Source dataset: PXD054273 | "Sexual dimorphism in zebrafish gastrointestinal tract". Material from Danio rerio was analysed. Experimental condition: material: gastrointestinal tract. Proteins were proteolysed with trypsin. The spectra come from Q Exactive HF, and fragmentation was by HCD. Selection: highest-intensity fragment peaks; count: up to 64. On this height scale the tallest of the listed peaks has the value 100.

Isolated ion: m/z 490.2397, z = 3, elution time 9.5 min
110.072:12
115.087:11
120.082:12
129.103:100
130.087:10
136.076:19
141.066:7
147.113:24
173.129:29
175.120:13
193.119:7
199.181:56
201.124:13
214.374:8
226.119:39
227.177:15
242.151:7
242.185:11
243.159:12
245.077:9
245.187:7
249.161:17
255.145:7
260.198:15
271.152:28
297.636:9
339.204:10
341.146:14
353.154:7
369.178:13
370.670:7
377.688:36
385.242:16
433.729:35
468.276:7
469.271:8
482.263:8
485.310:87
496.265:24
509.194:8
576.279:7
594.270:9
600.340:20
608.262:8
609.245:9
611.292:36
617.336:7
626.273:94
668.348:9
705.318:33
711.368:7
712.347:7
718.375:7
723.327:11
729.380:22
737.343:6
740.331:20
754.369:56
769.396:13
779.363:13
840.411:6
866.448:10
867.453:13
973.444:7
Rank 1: GGRPQDEEDPQIK
Certainty: near certain
Other candidates: none in contention
Modified residues: none | Intensity explained: 40% | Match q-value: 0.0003 | Source protein: Uncharacterized protein LOC767645 (im:7148473, Q08BX9) | Position in protein: 60-72 | Organism: Danio rerio | Residues whose order the peaks leave open: G1-R3, P4-Q5, P10-Q11
Fragment annotation:
110.072:12 "?"
115.087:11 "?"
120.082:12 "?"
129.103:100 "y1-H2O"
130.087:10 "y1-NH3"
136.076:19 "?"
141.066:7 "?"
147.113:24 "y1"
173.129:29 "?"
175.120:13 "?"
193.119:7 "?"
199.181:56 "?"
201.124:13 "?"
214.374:8 "?"
226.119:39 "?"
227.177:15 "?"
242.151:7 "?"
242.185:11 "y2-H2O"
243.159:12 "y4++"
245.077:9 "?"
245.187:7 "?"
249.161:17 "?"
255.145:7 "?"
260.198:15 "y2"
271.152:28 "b3"
297.636:9 "b6-NH3++"
339.204:10 "int PQI"
341.146:14 "int PQD"
353.154:7 "?"
369.178:13 "?"
370.670:7 "b7++"
377.688:36 "?"
385.242:16 "?"
433.729:35 "?"
468.276:7 "?"
469.271:8 "?"
482.263:8 "?"
485.310:87 "y4"
496.265:24 "b5"
509.194:8 "?"
576.279:7 "?"
594.270:9 "b6-NH3"
600.340:20 "y5"
608.262:8 "?"
609.245:9 "?"
611.292:36 "b6"
617.336:7 "?"
626.273:94 "?"
668.348:9 "?"
705.318:33 "?"
711.368:7 "y6-H2O"
712.347:7 "y6-NH3"
718.375:7 "?"
723.327:11 "?"
729.380:22 "y6"
737.343:6 "?"
740.331:20 "b7"
754.369:56 "?"
769.396:13 "?"
779.363:13 "?"
840.411:6 "y7-H2O"
866.448:10 "?"
867.453:13 "?"
973.444:7 "y8"